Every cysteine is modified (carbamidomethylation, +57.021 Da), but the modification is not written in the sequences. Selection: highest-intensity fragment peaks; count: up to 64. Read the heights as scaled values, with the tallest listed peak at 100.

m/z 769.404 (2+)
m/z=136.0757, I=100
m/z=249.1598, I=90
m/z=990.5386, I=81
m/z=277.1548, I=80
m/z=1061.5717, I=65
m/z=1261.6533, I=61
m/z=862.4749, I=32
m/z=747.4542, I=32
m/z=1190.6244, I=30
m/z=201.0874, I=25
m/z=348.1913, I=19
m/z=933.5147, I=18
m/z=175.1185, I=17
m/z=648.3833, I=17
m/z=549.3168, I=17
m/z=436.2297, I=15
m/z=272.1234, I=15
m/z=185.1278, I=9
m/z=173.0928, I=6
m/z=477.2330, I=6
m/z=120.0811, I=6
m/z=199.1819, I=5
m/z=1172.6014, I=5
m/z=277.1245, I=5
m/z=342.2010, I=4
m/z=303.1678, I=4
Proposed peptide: YLAEAGADVVINFR, probability 0.99
Theoretical neutral mass: 1536.7936 Da
Intensity explained: 97%
Backbone bonds with an ion: 11 of 13
Measured neutral mass: 1536.793 Da
Peak annotations:
* 120.0811 = imm F
* 136.0757 = imm Y
* 173.0928 = internal AE-CO
* 175.1185 = y_1
* 185.1278 = internal LA
* 201.0874 = internal AE
* 249.1598 = a_2
* 272.1234 = internal AEA
* 277.1548 = b_2
* 348.1913 = b_3
* 436.2297 = y_3
* 477.2330 = b_4
* 549.3168 = y_4
* 648.3833 = y_5
* 747.4542 = y_6
* 862.4749 = y_7
* 933.5147 = y_8
* 990.5386 = y_9
* 1061.5717 = y_10
* 1172.6014 = y_11-H2O
* 1190.6244 = y_11
* 1261.6533 = y_12

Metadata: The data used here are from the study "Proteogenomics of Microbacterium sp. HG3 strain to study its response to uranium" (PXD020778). Organism of origin: Microbacterium sp. Sample conditions: strain: HG3. The enzyme used for digestion was trypsin. The peptides were measured on Q Exactive HF.